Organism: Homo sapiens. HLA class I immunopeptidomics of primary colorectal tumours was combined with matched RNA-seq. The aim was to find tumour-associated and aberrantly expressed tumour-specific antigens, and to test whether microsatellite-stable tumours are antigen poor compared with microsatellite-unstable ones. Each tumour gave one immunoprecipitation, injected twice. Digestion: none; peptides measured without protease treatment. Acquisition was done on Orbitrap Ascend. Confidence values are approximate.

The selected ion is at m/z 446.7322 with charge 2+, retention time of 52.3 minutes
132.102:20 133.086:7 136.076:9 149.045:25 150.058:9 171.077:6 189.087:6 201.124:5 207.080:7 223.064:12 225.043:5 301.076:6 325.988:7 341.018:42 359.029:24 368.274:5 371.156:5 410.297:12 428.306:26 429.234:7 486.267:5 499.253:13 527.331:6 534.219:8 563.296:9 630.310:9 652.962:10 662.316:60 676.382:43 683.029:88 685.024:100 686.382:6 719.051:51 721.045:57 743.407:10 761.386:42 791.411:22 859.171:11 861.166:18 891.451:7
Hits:
1) TDLRVTGM (confidence 0.90)
Calculated monoisotopic mass: 891.4484 Da; Precursor error: +1.6 ppm; Bonds covered: 6 of 7; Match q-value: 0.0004; Protein: N-alpha-acetyltransferase 35, NatC auxiliary subunit (NAA35, Q5VZE5); Residues the ladder does not order: V5-T6
Explained peaks: 150.06 = y1; 189.09 = a2; 207.08 = y2; 486.27 = b4; 563.30 = y5; 676.38 = y6; 686.38 = b6; 743.41 = b7; 791.41 = y7